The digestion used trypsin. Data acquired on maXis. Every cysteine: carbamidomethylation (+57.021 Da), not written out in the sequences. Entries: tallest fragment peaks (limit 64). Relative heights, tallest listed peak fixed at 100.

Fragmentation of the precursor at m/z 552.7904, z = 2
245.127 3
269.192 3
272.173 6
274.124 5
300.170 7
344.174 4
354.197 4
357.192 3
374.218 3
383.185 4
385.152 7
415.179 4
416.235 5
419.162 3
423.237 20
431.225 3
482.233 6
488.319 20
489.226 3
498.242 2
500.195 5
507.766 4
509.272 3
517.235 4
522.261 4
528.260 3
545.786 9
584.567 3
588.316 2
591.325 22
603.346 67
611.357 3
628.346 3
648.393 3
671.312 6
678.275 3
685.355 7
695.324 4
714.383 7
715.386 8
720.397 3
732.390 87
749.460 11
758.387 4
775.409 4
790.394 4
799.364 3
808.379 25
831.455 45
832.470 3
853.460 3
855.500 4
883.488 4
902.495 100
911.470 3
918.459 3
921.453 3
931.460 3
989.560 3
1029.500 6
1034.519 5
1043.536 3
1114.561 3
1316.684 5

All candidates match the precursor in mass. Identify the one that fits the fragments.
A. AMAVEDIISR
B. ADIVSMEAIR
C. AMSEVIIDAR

The answer is A, AMAVEDIISR. Totals of matched b and y ions: 7 for A, 0 for B and 2 for C.

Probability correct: 0.99
Matched peaks: 488.319 -> y4, 603.346 -> y5 +D, 732.390 -> y6 +E, 831.455 -> y7 +V, 416.235 -> y7(2+), 902.495 -> y8 +A, 274.124 -> b3 +AMA, 245.127 -> y2-NH3, 714.383 -> y6-H2O